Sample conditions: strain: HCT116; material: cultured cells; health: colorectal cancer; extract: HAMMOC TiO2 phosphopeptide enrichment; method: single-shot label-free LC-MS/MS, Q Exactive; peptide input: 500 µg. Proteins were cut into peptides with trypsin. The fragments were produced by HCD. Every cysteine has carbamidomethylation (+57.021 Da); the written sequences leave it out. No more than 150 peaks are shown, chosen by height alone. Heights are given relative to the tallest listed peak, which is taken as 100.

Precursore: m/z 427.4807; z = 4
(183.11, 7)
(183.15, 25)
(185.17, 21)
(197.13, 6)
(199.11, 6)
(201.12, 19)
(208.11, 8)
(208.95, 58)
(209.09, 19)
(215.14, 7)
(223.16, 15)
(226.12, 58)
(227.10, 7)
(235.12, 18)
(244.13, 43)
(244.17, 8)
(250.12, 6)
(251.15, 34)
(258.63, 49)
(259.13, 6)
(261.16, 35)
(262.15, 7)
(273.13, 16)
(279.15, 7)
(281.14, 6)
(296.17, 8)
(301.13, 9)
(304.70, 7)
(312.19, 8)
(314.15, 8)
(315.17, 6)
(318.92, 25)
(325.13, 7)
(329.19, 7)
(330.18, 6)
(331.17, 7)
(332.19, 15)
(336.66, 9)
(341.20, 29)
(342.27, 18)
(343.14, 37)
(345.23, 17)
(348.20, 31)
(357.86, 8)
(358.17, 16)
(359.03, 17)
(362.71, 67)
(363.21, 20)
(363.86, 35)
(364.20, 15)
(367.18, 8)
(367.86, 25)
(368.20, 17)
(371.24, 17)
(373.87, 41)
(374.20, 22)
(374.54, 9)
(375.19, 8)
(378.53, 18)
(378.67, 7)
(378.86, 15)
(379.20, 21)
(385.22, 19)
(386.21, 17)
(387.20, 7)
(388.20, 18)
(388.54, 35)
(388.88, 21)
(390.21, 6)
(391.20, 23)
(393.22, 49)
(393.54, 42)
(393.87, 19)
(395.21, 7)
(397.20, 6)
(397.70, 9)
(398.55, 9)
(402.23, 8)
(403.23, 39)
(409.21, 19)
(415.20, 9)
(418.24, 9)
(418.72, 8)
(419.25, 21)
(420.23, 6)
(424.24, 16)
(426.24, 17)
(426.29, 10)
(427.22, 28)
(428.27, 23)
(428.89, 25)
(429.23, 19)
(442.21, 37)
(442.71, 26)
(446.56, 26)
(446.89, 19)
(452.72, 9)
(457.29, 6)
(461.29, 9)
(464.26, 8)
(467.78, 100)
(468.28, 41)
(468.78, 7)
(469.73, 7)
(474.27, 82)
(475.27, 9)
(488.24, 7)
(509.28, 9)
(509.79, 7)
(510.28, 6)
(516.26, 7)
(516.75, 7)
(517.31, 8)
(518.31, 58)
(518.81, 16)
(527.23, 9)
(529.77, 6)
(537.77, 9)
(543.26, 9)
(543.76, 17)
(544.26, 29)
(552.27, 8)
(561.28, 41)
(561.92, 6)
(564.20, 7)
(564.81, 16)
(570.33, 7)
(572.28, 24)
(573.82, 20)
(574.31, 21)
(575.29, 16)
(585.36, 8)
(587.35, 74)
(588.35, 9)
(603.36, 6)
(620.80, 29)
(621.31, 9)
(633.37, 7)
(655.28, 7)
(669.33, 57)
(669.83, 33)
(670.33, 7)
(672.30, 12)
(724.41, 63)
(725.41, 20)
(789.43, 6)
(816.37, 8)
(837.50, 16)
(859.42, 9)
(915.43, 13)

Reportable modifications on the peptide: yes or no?
No, none.

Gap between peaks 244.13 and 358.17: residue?
The residue mass of asparagine (N) is 114.04, which matches the gap of 114.04.

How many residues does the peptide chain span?
Peptide length = 15 residues.

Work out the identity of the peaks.
y2 +NK 261.16 | y3 +A 332.19 | y4 +A 403.23 | y5 +A 474.27 | y6 +I 587.35 | y7 +H 724.41 | y7^2 362.71 | y8 +L 837.50 | y8^2 419.25 | y9^2 +P 467.78 | y9^3 312.19 | y10^2 +T 518.31 | b2 +DK 244.13 | b3 +N 358.17 | b4 +W 544.26 | b5 +Q 672.30 | b5^2 336.66 | y3-NH3 315.17 | y4-H2O 385.22 | y4-NH3 386.21 | y6-NH3 570.33 | y10-NH3^2 509.79 | y11-NH3^2 573.82 | b2-H2O 226.12 | b2-NH3 227.10 | b4-NH3 527.23 | b5-NH3 655.28 | b6-NH3^2 378.67 | b9-NH3^2 552.27 | a3 330.18 | a4 516.26 | int(PLH) 348.20 | int(KNW) 429.23 | int(PLHI) 461.29 | y7^2 isotope 363.21 | y9^2 isotope 468.28 | y9^2 2nd isotope 468.78 | y5 isotope 475.27 | y10^2 isotope 518.81 | y6 isotope 588.35 | y7 isotope 725.41

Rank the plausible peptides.
DKNWQTPLHIAAANK [99%]

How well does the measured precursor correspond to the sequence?
The mass error is +2.2 ppm, as the calculated m/z is 427.4798.

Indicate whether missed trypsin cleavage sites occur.
The peptide has 1, after K2.

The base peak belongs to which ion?
The peak at m/z 467.78 comes from y9^2, that is, the last 9 residues (PLHIAAANK), charge 2+.

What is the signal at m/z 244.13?
m/z 244.13 corresponds to b2, i.e. the first 2 residues (DK), charge 1+.